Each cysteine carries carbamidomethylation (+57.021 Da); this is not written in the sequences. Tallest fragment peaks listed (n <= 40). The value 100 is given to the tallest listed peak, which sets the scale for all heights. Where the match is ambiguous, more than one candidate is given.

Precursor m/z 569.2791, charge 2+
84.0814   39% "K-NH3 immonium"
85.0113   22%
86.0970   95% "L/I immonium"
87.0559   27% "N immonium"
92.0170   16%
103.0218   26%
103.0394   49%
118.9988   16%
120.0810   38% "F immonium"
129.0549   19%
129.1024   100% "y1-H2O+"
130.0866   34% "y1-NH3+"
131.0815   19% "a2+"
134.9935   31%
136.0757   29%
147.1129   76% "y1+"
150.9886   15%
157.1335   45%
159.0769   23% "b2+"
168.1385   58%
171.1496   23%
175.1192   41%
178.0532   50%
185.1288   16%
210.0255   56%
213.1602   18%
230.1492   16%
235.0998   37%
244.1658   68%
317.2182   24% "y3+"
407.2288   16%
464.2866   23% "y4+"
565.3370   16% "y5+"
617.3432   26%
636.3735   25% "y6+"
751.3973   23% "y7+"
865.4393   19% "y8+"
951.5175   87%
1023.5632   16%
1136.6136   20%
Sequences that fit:
1) ASNNDATFGIK | 99%
Mods: none
Calculated monoisotopic mass: 1136.5462 Da
Precursor error: -2.2 ppm
Bonds covered: 8 of 10
Taxon: Saccharomyces cerevisiae
Stretches of unproven order: A1-S2, G9-I10

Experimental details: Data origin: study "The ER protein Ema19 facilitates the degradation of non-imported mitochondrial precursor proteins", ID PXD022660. The study covers Chlamydomonas reinhardtii and Saccharomyces cerevisiae. Sample conditions: material: cell lysate; medium: full medium with 2% glucose; extract: GFP-Trap co-immunoprecipitation, on-bead tryptic digest. Proteins were digested with trypsin. Recorded on Q Exactive HF. Peaks come from MaxQuant's processed lists, in which most multiply charged fragments are given as 1+.